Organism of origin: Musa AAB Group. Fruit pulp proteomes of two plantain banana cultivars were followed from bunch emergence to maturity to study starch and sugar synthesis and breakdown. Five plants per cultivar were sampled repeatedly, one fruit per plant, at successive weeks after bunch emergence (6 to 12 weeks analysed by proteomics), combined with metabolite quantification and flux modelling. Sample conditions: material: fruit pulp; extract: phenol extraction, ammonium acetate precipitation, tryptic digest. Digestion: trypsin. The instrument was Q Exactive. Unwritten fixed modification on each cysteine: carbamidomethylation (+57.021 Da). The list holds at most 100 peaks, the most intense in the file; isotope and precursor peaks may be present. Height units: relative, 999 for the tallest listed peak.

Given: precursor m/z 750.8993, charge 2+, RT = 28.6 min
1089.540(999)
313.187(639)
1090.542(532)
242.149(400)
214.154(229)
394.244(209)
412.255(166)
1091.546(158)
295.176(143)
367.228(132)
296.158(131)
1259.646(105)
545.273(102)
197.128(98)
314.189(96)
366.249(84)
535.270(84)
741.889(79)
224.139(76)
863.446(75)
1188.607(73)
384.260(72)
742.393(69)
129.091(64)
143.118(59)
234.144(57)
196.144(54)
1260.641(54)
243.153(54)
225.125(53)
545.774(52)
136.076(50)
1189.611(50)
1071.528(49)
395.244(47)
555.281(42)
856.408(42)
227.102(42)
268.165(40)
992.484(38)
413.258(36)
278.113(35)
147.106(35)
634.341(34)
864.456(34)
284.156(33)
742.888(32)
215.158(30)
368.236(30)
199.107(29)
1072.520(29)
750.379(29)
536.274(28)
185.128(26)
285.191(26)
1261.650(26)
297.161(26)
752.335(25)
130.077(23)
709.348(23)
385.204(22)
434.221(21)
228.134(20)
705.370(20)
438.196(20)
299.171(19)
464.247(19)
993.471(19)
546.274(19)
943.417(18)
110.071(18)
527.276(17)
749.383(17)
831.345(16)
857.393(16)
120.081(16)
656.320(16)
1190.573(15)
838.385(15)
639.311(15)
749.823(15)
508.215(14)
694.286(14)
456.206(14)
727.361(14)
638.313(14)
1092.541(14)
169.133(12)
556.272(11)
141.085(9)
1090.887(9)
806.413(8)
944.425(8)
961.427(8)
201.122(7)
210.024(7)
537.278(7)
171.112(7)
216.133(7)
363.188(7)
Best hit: QLAVPEGTAVTAESK (confidence 99%)
Theoretical neutral mass: 1499.7831 Da
Precursor mass error: +0.6 ppm
Intensity explained: 82%
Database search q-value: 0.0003
From protein: Acyl carrier protein (MUK42_16255, A0A9E7HBM8)
Order taken from the database: Q1-L2, G7-T8, S14-K15
Assigned peaks: y11 = 1089.540 | b3 = 313.187 | y11 M+1 = 1090.542 | b2 = 242.149 | a2 = 214.154 | b4-H2O = 394.244 | b4 = 412.255 | y11 M+2 = 1091.546 | b3-H2O = 295.176 | b3-NH3 = 296.158 | y13 = 1259.646 | y11++ = 545.273 | VP internal = 197.128 | b3 M+1 = 314.189 | y5 = 535.270 | precursor-H2O++ = 741.889 | b2-H2O = 224.139 | y9 = 863.446 | y12 = 1188.607 | a4 = 384.260 | precursor-H2O++ M+1 = 742.393 | AV-CO internal = 143.118 | y2 = 234.144 | y13 M+1 = 1260.641 | b2 M+1 = 243.153 | b2-NH3 = 225.125 | y11++ M+1 = 545.774 | y12 M+1 = 1189.611 | y11-H2O = 1071.528 | b4-H2O M+1 = 395.244 | PE internal = 227.102 | AVP internal = 268.165 | y10 = 992.484 | b4 M+1 = 413.258 | y6 = 634.341 | y9 M+1 = 864.456 | a2 M+1 = 215.158 | PE-CO internal = 199.107 | y5 M+1 = 536.274 | LA internal = 185.128 | a3 = 285.191 | y13 M+2 = 1261.650 | b3-NH3 M+1 = 297.161 | y4 = 434.221 | y7 = 705.370 | y11++ M+2 = 546.274 | PEGTA internal = 456.206 | y11 M+3 = 1092.541 | VP-CO internal = 169.133 | VT internal = 201.122 | y5 M+2 = 537.278 | AV internal = 171.112 | y2-H2O = 216.133 | y3 = 363.188